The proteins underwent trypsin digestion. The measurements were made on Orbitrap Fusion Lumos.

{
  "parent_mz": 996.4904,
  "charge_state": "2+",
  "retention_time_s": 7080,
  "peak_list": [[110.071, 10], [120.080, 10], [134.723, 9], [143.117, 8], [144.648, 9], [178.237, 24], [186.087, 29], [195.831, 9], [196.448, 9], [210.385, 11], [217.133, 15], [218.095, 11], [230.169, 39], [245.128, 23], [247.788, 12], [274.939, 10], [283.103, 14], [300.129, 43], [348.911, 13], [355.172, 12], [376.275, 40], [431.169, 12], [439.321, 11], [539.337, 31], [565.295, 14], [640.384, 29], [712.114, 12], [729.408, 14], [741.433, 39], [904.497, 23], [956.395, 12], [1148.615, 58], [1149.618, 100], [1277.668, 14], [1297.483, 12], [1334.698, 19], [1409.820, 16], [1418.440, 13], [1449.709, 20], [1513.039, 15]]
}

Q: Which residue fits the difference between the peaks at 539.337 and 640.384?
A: A difference of 101.047 is observed; it matches threonine (T), residue mass 101.048.

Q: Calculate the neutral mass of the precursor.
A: The value is 1990.966 Da, the product of (m/z − 1.00728) and 2.

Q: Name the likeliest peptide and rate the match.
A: GQNMLDGGAPFYTTYK(tmt)
Certainty: 0.99
Runners-up: none close

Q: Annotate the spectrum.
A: Imm-F 120.080 | b2 186.087 | intact tag 230.169 | b3-NH3 283.103 | b3 300.129 | y1 376.275 | b4 431.169 | y2 539.337 | y3 640.384 | y4 741.433 | y5 904.497 | y7 1148.615